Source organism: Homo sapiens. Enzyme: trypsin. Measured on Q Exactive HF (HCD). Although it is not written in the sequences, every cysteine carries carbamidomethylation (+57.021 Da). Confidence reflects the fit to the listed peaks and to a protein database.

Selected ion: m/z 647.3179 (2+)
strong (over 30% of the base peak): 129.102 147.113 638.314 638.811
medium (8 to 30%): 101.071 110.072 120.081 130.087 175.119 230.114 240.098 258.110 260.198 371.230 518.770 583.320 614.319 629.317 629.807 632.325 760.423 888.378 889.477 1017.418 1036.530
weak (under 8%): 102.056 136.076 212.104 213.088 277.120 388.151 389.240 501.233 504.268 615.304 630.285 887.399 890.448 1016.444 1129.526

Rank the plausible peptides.
QEFEKQDELK
Estimated confidence: 99%

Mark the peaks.
147.113	y1
260.198	y2
389.240	y3
504.268	y4
632.325	y5
760.423	y6
889.477	y7
1036.530	y8
518.770	y8(2+)
258.110	b2
129.102	y1-18
130.087	y1-17
371.230	y3-18
614.319	y5-18
615.304	y5-17
240.098	b2-18
388.151	b3-17
887.399	b7-18
888.378	b7-17
1016.444	b8-18
1017.418	b8-17
1129.526	b9-18
101.071	a1
230.114	a2
638.314	precursor-18(2+)
638.811	precursor-17(2+)
277.120	internal EF
501.233	internal EKQD
102.056	immonium E
120.081	immonium F

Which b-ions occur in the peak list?
b2.